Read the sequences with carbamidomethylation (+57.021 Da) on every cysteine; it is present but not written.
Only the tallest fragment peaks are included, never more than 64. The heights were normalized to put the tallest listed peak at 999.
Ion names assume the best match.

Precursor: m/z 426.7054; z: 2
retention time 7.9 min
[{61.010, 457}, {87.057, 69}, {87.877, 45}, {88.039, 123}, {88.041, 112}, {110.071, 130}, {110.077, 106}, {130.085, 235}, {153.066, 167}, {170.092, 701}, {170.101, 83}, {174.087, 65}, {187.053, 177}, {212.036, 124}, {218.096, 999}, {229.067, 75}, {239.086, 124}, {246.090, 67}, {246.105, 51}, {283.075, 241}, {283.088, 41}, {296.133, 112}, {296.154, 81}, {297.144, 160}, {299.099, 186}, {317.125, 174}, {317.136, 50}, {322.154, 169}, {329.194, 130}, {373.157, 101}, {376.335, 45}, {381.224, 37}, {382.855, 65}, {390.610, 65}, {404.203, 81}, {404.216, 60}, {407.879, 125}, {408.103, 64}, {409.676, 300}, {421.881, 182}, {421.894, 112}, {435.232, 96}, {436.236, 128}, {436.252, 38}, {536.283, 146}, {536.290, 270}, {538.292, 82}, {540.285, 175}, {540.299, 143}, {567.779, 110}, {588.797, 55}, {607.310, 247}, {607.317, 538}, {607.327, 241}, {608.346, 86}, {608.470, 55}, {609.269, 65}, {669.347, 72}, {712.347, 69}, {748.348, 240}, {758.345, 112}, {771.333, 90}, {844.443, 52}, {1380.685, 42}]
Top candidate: unidentified
Observed mass: 851.396 Da

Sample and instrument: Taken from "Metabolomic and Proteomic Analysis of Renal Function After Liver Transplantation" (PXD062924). The sample originates from Homo sapiens. The sample: run type: pooled QC; method: iterative MS/MS, 8 µl injection, HSA/immunoglobulin depleted. The digest was prepared with trypsin. Method used for fragmentation: CID.